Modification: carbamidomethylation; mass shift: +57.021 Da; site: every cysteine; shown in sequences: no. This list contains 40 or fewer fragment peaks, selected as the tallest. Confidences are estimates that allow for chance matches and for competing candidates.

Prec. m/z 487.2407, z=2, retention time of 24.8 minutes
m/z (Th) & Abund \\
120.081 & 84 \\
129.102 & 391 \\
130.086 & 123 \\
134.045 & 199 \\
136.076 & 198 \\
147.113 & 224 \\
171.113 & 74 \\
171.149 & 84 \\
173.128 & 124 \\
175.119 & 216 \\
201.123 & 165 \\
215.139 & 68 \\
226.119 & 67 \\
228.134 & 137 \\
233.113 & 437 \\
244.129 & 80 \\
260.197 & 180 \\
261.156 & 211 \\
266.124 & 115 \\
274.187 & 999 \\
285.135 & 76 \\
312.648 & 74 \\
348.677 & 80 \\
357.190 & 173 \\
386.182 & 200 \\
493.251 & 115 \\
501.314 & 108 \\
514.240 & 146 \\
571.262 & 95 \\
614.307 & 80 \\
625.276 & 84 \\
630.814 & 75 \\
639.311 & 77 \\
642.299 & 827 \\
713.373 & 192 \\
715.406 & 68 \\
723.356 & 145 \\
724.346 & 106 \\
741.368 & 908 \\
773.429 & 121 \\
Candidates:
#1 TFHQGAVVD, 99%
Calculated monoisotopic mass: 972.4665 Da | Error: +0.4 ppm | Explained intensity: 50% | Backbone bonds with an ion: 6 of 8 | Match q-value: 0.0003 | Observed mass: 972.467 Da | Order not fixed by the main ion series: T1-H3
Ion assignments: 741.37 [b7], 642.30 [b6], 233.11 [y2], 386.18 [b3], 134.05 [y1], 713.37 [a7], 514.24 [b4], 723.36 [b7-H2O], 228.13 [GAV internal], 266.12 [HQ internal], 724.35 [b7-NH3], 571.26 [b5], 120.08 [imm F], 625.28 [b6-NH3], 614.31 [a6], 285.14 [FH internal], 312.65 [b6-H2O^2], 171.11 [AV internal]

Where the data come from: Label-free metaproteomics of stool microbes from healthy volunteers and ulcerative colitis patients, run in parallel with 16S rRNA sequencing, to find proteins differing between the groups. A subset of samples was also enriched with a biotinylated fluorophosphonate probe to profile active serine hydrolases. Fecal microbes isolated by differential centrifugation; triflic acid protein extraction, reduction, alkylation, trypsin digestion (or FP-probe streptavidin enrichment); C18 desalting; 4 h nano C18 gradient; Orbitrap Fusion DDA, MS1 120K, MS2 30K. Experimental condition: organism: human gut microbiota; material: fecal microbes (stool). The digest was prepared with trypsin. Instrument = Orbitrap Fusion; fragmentation = HCD.